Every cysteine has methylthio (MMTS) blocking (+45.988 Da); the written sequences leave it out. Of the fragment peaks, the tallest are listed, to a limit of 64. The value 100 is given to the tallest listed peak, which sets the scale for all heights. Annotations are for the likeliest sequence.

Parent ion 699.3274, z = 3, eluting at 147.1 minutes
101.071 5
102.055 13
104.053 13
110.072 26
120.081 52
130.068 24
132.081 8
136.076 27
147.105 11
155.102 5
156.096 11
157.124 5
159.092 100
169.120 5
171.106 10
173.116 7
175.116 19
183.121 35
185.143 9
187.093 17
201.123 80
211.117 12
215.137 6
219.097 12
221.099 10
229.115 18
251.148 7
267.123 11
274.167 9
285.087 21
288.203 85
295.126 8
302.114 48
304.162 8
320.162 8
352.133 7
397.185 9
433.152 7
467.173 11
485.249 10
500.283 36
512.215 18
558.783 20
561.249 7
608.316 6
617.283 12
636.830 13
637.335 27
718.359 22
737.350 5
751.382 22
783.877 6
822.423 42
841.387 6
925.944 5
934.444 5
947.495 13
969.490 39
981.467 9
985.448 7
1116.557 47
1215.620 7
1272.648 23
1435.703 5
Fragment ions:
- y1, 175.116
- y2, 288.203
- y4, 500.283
- y5, 637.335
- y6, 751.382
- y7, 822.423
- y8, 969.490
- y8++, 485.249
- y9, 1116.557
- y9++, 558.783
- y10, 1215.620
- y10++, 608.316
- y11, 1272.648
- y11++, 636.830
- y12, 1435.703
- y12++, 718.359
- y13++, 783.877
- y14++, 841.387
- y15++, 934.444
- b2, 229.115
- b3-H2O, 397.185
- b4-H2O, 512.215
- a1, 102.055
- a2, 201.123
- internal WD, 302.114
- internal YGV, 320.162
- internal MYG, 352.133
- internal WDM, 433.152
- immonium M, 104.053
- immonium H, 110.072
- immonium F, 120.081
- immonium Y, 136.076
- immonium W, 159.092
ID: EVWDMYGVFFANHPDLR - 0.99
Formula: C98H134N24O26S | Calculated monoisotopic mass: 2094.9622 Da | Error: -0.9 ppm | Bonds covered: 14 of 16 | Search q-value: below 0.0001 | Observed mass: 2094.960 Da | Order not shown by the fragments: E1-V2, P14-D15

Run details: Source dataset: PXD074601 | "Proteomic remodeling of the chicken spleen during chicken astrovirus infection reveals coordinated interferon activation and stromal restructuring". Sample source (organism): Gallus gallus. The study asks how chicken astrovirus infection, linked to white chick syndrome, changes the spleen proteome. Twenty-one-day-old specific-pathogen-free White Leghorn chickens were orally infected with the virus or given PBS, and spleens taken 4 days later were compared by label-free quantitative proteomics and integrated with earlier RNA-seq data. Conditions of this sample: strain: specific-pathogen-free White Leghorn; material: spleen; time: 4 days post-infection. Digestion was done with trypsin. Run on Q Exactive.